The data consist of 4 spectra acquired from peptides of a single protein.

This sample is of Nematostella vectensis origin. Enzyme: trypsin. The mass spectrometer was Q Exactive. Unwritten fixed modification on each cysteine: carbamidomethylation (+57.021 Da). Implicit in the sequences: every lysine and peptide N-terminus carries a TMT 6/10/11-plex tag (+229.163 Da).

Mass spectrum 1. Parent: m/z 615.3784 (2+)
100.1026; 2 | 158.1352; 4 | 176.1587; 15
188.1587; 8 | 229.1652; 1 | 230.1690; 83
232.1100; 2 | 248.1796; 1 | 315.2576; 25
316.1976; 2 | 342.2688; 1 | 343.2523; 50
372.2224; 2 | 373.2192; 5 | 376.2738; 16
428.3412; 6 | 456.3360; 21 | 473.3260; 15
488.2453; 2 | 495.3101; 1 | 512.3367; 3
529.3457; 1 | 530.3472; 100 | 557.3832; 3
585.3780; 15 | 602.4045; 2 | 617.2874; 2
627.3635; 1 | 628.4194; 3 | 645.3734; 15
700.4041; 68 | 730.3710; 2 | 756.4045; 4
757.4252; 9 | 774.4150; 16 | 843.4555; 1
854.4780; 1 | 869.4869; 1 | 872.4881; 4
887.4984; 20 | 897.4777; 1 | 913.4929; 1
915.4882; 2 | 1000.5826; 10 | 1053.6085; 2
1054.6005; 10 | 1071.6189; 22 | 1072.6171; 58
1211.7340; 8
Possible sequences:
  LIEDGPK	confident
Peaks accounted for:
100.1026; 2 <?> | 158.1352; 4 <?> | 176.1587; 15 <?>
188.1587; 8 <?> | 229.1652; 1 <?> | 230.1690; 83 <tag ion>
232.1100; 2 <?> | 248.1796; 1 <?> | 315.2576; 25 <a1>
316.1976; 2 <?> | 342.2688; 1 <?> | 343.2523; 50 <b1>
372.2224; 2 <?> | 373.2192; 5 <?> | 376.2738; 16 <y1>
428.3412; 6 <a2> | 456.3360; 21 <b2> | 473.3260; 15 <y2>
488.2453; 2 <?> | 495.3101; 1 <?> | 512.3367; 3 <y3-H2O>
529.3457; 1 <?> | 530.3472; 100 <y3> | 557.3832; 3 <a3>
585.3780; 15 <b3> | 602.4045; 2 <?> | 617.2874; 2 <?>
627.3635; 1 <y4-H2O> | 628.4194; 3 <?> | 645.3734; 15 <y4>
700.4041; 68 <b4> | 730.3710; 2 <?> | 756.4045; 4 <y5-H2O>
757.4252; 9 <b5> | 774.4150; 16 <y5> | 843.4555; 1 <?>
854.4780; 1 <b6> | 869.4869; 1 <y6-H2O> | 872.4881; 4 <?>
887.4984; 20 <y6> | 897.4777; 1 <?> | 913.4929; 1 <?>
915.4882; 2 <?> | 1000.5826; 10 <?> | 1053.6085; 2 <?>
1054.6005; 10 <?> | 1071.6189; 22 <?> | 1072.6171; 58 <?>
1211.7340; 8 <?>

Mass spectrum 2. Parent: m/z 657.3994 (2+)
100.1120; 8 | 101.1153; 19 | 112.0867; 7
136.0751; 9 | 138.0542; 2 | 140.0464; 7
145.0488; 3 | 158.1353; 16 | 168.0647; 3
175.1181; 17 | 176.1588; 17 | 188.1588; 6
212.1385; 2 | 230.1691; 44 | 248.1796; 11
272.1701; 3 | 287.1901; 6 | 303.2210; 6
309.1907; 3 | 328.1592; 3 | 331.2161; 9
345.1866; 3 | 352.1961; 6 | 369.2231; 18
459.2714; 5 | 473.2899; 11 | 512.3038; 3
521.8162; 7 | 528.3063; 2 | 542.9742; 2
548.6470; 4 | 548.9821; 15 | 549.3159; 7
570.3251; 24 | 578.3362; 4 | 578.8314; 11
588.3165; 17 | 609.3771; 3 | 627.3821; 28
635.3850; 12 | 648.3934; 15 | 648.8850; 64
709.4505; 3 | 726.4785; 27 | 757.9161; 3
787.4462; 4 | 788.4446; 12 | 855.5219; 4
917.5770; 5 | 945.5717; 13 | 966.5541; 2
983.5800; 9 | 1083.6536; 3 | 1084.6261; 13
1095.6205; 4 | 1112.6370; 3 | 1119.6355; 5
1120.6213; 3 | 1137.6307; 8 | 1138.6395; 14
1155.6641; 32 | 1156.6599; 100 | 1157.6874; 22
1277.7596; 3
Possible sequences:
  TQEKPPR	confident
Peaks accounted for:
100.1120; 8 <?> | 101.1153; 19 <?> | 112.0867; 7 <Imm-R-NH3>
136.0751; 9 <?> | 138.0542; 2 <?> | 140.0464; 7 <?>
145.0488; 3 <?> | 158.1353; 16 <?> | 168.0647; 3 <?>
175.1181; 17 <y1> | 176.1588; 17 <?> | 188.1588; 6 <?>
212.1385; 2 <?> | 230.1691; 44 <tag ion> | 248.1796; 11 <?>
272.1701; 3 <y2> | 287.1901; 6 <?> | 303.2210; 6 <a1>
309.1907; 3 <?> | 328.1592; 3 <?> | 331.2161; 9 <b1>
345.1866; 3 <?> | 352.1961; 6 <y3-NH3> | 369.2231; 18 <y3>
459.2714; 5 <b2> | 473.2899; 11 <b4 2+> | 512.3038; 3 <?>
521.8162; 7 <b5 2+> | 528.3063; 2 <?> | 542.9742; 2 <?>
548.6470; 4 <?> | 548.9821; 15 <?> | 549.3159; 7 <?>
570.3251; 24 <?> | 578.3362; 4 <?> | 578.8314; 11 <?>
588.3165; 17 <b3> | 609.3771; 3 <?> | 627.3821; 28 <?>
635.3850; 12 <?> | 648.3934; 15 <p-H2O 2+> | 648.8850; 64 <p-NH3 2+>
709.4505; 3 <y4-NH3> | 726.4785; 27 <y4> | 757.9161; 3 <?>
787.4462; 4 <?> | 788.4446; 12 <?> | 855.5219; 4 <y5>
917.5770; 5 <a4> | 945.5717; 13 <b4> | 966.5541; 2 <y6-NH3>
983.5800; 9 <y6> | 1083.6536; 3 <?> | 1084.6261; 13 <?>
1095.6205; 4 <?> | 1112.6370; 3 <?> | 1119.6355; 5 <?>
1120.6213; 3 <?> | 1137.6307; 8 <?> | 1138.6395; 14 <?>
1155.6641; 32 <?> | 1156.6599; 100 <?> | 1157.6874; 22 <?>
1277.7596; 3 <?>

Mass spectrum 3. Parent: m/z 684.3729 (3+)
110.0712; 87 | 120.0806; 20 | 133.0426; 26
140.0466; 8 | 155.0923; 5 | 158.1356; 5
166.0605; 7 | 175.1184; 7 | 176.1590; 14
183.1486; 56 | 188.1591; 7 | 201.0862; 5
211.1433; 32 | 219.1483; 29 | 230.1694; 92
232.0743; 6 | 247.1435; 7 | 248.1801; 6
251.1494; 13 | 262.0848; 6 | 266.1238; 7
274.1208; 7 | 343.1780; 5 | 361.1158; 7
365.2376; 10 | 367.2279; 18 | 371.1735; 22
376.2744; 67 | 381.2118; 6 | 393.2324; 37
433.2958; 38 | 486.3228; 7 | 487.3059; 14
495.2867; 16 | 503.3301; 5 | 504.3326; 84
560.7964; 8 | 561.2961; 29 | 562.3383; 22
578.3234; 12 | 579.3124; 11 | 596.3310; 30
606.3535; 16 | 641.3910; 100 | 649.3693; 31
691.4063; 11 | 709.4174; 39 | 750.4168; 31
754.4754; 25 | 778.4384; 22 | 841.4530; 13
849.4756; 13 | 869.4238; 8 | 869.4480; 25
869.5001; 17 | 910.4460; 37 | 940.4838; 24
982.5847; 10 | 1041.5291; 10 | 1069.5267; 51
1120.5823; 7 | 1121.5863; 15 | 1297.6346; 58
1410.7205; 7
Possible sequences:
  HQTLCAEIDIHQK	confident
Peaks accounted for:
110.0712; 87 <Imm-H> | 120.0806; 20 <?> | 133.0426; 26 <Imm-C(cam)>
140.0466; 8 <?> | 155.0923; 5 <?> | 158.1356; 5 <?>
166.0605; 7 <?> | 175.1184; 7 <?> | 176.1590; 14 <?>
183.1486; 56 <?> | 188.1591; 7 <?> | 201.0862; 5 <internal-AE>
211.1433; 32 <?> | 219.1483; 29 <?> | 230.1694; 92 <tag ion>
232.0743; 6 <internal-CA> | 247.1435; 7 <?> | 248.1801; 6 <?>
251.1494; 13 <internal-IH> | 262.0848; 6 <?> | 266.1238; 7 <internal-HQ>
274.1208; 7 <internal-LC> | 343.1780; 5 <?> | 361.1158; 7 <internal-CAE>
365.2376; 10 <?> | 367.2279; 18 <b1> | 371.1735; 22 <?>
376.2744; 67 <y1> | 381.2118; 6 <?> | 393.2324; 37 <?>
433.2958; 38 <?> | 486.3228; 7 <y2-H2O> | 487.3059; 14 <y2-NH3>
495.2867; 16 <b2> | 503.3301; 5 <?> | 504.3326; 84 <y2>
560.7964; 8 <?> | 561.2961; 29 <?> | 562.3383; 22 <?>
578.3234; 12 <b3-H2O> | 579.3124; 11 <b3-NH3> | 596.3310; 30 <b3>
606.3535; 16 <?> | 641.3910; 100 <y3> | 649.3693; 31 <?>
691.4063; 11 <b4-H2O> | 709.4174; 39 <b4> | 750.4168; 31 <?>
754.4754; 25 <y4> | 778.4384; 22 <?> | 841.4530; 13 <a5>
849.4756; 13 <?> | 869.4238; 8 <?> | 869.4480; 25 <b5>
869.5001; 17 <y5> | 910.4460; 37 <?> | 940.4838; 24 <b6>
982.5847; 10 <y6> | 1041.5291; 10 <a7> | 1069.5267; 51 <b7>
1120.5823; 7 <?> | 1121.5863; 15 <?> | 1297.6346; 58 <b9>
1410.7205; 7 <b10>

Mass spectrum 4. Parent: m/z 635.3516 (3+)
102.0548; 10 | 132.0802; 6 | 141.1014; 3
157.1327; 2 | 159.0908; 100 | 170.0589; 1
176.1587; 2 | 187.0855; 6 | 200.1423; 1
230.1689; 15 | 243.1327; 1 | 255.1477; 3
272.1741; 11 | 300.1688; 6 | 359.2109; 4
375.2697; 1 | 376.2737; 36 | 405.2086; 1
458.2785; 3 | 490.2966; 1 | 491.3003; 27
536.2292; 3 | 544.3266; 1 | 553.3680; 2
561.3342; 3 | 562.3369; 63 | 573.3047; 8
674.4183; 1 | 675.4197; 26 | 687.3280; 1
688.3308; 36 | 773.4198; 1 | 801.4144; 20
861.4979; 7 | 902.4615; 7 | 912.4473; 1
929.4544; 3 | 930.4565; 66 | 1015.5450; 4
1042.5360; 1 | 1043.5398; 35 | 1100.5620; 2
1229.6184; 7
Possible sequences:
  EVDDLELWIADK	confident
Peaks accounted for:
102.0548; 10 <Imm-E> | 132.0802; 6 <?> | 141.1014; 3 <?>
157.1327; 2 <?> | 159.0908; 100 <Imm-W> | 170.0589; 1 <?>
176.1587; 2 <?> | 187.0855; 6 <?> | 200.1423; 1 <?>
230.1689; 15 <tag ion> | 243.1327; 1 <internal-LE> | 255.1477; 3 <?>
272.1741; 11 <internal-LW-CO> | 300.1688; 6 <internal-LW> | 359.2109; 4 <b1>
375.2697; 1 <?> | 376.2737; 36 <y1> | 405.2086; 1 <?>
458.2785; 3 <b2> | 490.2966; 1 <?> | 491.3003; 27 <y2>
536.2292; 3 <?> | 544.3266; 1 <y3-H2O> | 553.3680; 2 <?>
561.3342; 3 <?> | 562.3369; 63 <y3> | 573.3047; 8 <b3>
674.4183; 1 <?> | 675.4197; 26 <y4> | 687.3280; 1 <?>
688.3308; 36 <b4> | 773.4198; 1 <y11 2+> | 801.4144; 20 <b5>
861.4979; 7 <y5> | 902.4615; 7 <a6> | 912.4473; 1 <b6-H2O>
929.4544; 3 <?> | 930.4565; 66 <b6> | 1015.5450; 4 <a7>
1042.5360; 1 <?> | 1043.5398; 35 <b7> | 1100.5620; 2 <?>
1229.6184; 7 <b8>

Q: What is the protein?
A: Spectrin beta chain (NEMVEDRAFT_v1g165235, A7S1C0).